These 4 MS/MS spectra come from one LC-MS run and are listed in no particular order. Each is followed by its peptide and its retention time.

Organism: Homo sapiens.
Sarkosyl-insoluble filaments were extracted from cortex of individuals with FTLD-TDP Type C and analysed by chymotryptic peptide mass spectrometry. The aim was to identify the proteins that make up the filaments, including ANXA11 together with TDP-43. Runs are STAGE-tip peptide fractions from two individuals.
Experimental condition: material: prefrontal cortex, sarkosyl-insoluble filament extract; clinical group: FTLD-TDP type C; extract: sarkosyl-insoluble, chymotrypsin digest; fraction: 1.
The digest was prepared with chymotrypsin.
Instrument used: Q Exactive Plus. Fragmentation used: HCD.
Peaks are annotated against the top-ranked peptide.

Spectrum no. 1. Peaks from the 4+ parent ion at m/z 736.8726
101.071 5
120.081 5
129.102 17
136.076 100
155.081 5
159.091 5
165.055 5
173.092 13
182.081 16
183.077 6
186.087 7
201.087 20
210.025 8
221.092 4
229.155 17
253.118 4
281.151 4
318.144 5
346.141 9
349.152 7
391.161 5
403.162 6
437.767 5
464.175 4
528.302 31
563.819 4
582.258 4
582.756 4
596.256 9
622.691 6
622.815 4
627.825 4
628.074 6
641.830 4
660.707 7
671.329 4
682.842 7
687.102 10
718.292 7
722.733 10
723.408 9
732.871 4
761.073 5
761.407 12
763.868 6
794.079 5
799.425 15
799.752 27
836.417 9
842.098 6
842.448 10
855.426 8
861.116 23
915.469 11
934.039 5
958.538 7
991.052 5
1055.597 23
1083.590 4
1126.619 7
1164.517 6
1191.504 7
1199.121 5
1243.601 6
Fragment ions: 101.07 is imm Q | 136.08 is imm Y | 159.09 is imm W | 173.09 is a2+ | 182.08 is y1+ | 183.08 is b2-H2O+ | 186.09 is internal GQ | 201.09 is b2+ | 221.09 is internal YG | 253.12 is y2+ | 346.14 is b3-H2O+ | 349.15 is internal YGQ | 403.16 is b4-H2O+ | 464.18 is internal YGQD | 528.30 is y10++ | 563.82 is y11++ | 622.69 is y18+++ | 660.71 is y19+++ | 722.73 is y20+++ | 761.07 is y21+++ | 761.41 is y21+++ iso1 | 799.43 is y22+++ | 799.75 is y22+++ iso1 | 836.42 is b23+++ | 842.10 is y23+++ | 861.12 is y24+++ | 915.47 is y25+++ | 958.54 is y9+ | 1055.60 is y10+ | 1083.59 is y20++ | 1126.62 is y11+
Matches:
1) EAYGQDDWNGTRPSLKAPPARPVKGAY | 0.99
tR = 60.3 min

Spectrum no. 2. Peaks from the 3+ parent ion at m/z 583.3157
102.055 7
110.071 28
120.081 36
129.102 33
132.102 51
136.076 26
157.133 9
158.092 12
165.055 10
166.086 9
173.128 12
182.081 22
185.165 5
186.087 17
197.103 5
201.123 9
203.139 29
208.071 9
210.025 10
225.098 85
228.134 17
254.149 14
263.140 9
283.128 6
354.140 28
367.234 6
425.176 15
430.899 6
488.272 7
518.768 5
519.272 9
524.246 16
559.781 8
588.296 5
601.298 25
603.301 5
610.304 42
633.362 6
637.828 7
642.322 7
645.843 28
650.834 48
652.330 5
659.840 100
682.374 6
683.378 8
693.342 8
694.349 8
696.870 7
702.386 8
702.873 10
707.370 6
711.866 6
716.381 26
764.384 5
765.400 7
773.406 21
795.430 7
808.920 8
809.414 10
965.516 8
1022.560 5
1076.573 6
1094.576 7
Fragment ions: 102.06 is imm E | 110.07 is imm H | 132.10 is y1+ | 158.09 is internal NA-CO | 173.13 is internal TV-CO | 186.09 is internal NA | 197.10 is a2+ | 201.12 is internal TV | 203.14 is y2+ | 225.10 is b2+ | 228.13 is internal IN | 354.14 is b3+ | 425.18 is b4+ | 524.25 is b5+ | 559.78 is b10++ | 601.30 is b11-H2O++ | 610.30 is b11++ | 650.83 is b12-H2O++ | 659.84 is b12++ | 707.37 is b13-H2O++ | 716.38 is b13++ | 773.41 is b14++ | 808.92 is b15++
Matches:
1) SHEAVKTHIDTVINAL | 0.99
tR = 75.4 min

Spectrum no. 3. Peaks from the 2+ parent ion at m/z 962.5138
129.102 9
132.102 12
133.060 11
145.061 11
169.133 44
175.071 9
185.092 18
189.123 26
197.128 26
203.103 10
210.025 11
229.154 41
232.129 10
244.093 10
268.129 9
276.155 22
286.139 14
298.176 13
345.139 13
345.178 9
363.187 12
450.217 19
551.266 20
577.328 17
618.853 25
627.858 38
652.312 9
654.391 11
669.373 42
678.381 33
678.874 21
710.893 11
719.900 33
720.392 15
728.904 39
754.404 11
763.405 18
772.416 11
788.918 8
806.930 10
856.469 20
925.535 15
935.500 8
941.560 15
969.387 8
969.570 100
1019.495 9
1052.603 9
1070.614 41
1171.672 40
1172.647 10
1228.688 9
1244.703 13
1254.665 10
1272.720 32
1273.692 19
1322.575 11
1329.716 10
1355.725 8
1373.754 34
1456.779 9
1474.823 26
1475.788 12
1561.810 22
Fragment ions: 132.10 is y1+ | 145.06 is internal SG | 169.13 is a2+ | 175.07 is internal SS | 185.09 is internal TT-H2O | 189.12 is y2+ | 197.13 is b2+ | 203.10 is internal TT | 276.16 is y3+ | 298.18 is b3+ | 345.18 is y4-H2O+ | 363.19 is y4+ | 450.22 is y5+ | 551.27 is y6+ | 577.33 is b11-H2O++ | 627.86 is b12-H2O++ | 652.31 is y7+ | 654.39 is b6+ | 678.38 is b13-H2O++ | 678.87 is b13-NH3++ | 728.90 is b14-H2O++ | 772.42 is b15-H2O++ | 969.57 is b9+ | 1052.60 is b10-H2O+ | 1070.61 is b10+ | 1171.67 is b11+ | 1272.72 is b12+ | 1373.75 is b13+ | 1456.78 is b14-H2O+ | 1474.82 is b14+
Matches:
1) PVTVTRTTITTTTTSSSGL | 0.99
tR = 64.7 min

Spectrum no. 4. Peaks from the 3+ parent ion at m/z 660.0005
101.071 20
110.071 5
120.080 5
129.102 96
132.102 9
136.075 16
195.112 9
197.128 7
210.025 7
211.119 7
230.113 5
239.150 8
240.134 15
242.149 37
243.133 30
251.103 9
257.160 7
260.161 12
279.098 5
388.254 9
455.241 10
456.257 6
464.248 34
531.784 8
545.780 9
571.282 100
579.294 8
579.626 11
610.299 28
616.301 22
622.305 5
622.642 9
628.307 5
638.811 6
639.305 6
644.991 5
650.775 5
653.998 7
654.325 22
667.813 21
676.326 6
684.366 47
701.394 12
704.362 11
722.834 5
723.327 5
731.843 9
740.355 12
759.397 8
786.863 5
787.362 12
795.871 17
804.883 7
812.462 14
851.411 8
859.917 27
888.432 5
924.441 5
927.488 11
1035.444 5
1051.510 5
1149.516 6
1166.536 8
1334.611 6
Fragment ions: 101.07 is imm Q | 132.10 is y1+ | 136.08 is imm Y | 211.12 is b2-NH3+ | 242.15 is y2-H2O+ | 243.13 is y2-NH3+ | 251.10 is internal DY-CO | 257.16 is internal QK | 260.16 is y2+ | 279.10 is internal DY | 388.25 is y3+ | 455.24 is b8-H2O++ | 456.26 is b4+ | 464.25 is b8++ | 545.78 is b9++ | 571.28 is b5+ | 610.30 is b10++ | 638.81 is y10-H2O++ | 639.31 is y10-NH3++ | 654.00 is parent-H2O+++ | 654.33 is parent-NH3+++ | 667.81 is b11++ | 684.37 is b6+ | 704.36 is y11++ | 722.83 is b12-H2O++ | 723.33 is b12-NH3++ | 731.84 is b12++ | 759.40 is y6+ | 786.86 is b13-H2O++ | 787.36 is b13-NH3++ | 795.87 is b13++ | 812.46 is b7+ | 851.41 is b14-NH3++ | 859.92 is b14++ | 927.49 is b8+ | 1051.51 is y8+ | 1166.54 is y9+ | 1334.61 is b11+
Matches:
1) AREVDLKDYEDQQKQL | 0.99
tR = 52.3 min